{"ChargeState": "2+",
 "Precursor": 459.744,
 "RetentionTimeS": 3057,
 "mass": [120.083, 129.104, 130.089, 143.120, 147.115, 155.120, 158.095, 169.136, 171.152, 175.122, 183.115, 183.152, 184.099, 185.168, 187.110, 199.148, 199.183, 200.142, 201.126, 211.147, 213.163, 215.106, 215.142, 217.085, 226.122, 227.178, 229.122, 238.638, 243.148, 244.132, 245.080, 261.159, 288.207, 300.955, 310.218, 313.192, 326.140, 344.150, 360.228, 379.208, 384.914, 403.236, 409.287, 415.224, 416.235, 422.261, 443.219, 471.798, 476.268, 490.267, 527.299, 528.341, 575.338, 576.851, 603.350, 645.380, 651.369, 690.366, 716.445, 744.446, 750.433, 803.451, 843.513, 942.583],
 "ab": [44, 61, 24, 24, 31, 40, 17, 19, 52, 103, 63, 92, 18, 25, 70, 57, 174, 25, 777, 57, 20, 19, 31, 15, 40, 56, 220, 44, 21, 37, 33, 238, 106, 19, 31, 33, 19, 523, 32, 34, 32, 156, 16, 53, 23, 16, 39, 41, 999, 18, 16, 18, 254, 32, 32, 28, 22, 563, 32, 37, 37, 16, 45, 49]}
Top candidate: N[+0.9840]LDVPGFR (confidence 99%)
Explained intensity: 64%
Bond coverage: 5 of 7
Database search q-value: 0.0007
Order taken from the database: P5-F7
Marked peaks:
y4 476.268
a2 201.126
y6 690.366
b3 344.150
y5 575.338
b2 229.122
y1 175.122
internal DV-CO 187.110
a4 415.224
y4++ 238.638
imm. F 120.083
b4 443.219
internal DV 215.106
b3-H2O 326.140
y1-NH3 158.095
y7 803.451

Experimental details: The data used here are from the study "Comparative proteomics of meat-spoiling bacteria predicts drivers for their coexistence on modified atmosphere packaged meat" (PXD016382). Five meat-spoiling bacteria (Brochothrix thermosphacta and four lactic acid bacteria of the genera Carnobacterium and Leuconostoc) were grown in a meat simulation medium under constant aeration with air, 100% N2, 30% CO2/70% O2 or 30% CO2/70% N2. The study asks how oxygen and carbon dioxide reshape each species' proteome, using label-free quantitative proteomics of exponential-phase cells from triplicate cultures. Recorded for this sample: material: bacterial cells; medium: meat simulation medium; time: exponential growth phase. Enzymatic digestion was performed using trypsin. Run on Q Exactive HF-X, fragmented with HCD.